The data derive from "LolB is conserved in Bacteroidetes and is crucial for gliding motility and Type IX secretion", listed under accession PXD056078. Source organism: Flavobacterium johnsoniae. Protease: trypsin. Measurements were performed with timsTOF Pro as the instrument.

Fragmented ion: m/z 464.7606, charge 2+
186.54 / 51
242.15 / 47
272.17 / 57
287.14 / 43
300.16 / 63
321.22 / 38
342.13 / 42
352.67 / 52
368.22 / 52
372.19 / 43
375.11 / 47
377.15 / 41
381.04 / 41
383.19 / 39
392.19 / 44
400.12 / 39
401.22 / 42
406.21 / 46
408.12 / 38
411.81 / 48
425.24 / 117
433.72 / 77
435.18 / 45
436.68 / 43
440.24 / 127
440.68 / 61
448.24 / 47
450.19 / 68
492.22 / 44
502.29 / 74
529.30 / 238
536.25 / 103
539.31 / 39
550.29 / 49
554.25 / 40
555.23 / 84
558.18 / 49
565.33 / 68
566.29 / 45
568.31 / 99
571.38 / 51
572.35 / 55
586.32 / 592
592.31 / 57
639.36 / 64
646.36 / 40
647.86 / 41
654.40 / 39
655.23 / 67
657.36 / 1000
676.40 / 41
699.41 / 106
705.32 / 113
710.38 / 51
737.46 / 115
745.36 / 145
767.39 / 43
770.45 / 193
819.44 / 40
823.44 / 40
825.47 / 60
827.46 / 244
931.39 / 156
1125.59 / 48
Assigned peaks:
y5	529.30
y6	586.32
y7	657.36
y8	770.45
y9	827.46
y6-H2O	568.31
internal GLA	242.15
internal PGID	383.19
Peptide candidates:
#1 TGLAGPGIDK (0.99)
Modifications: none; Molecular formula: C40H69N11O14; Mass error: +4.4 ppm; Bonds covered: 5 of 9; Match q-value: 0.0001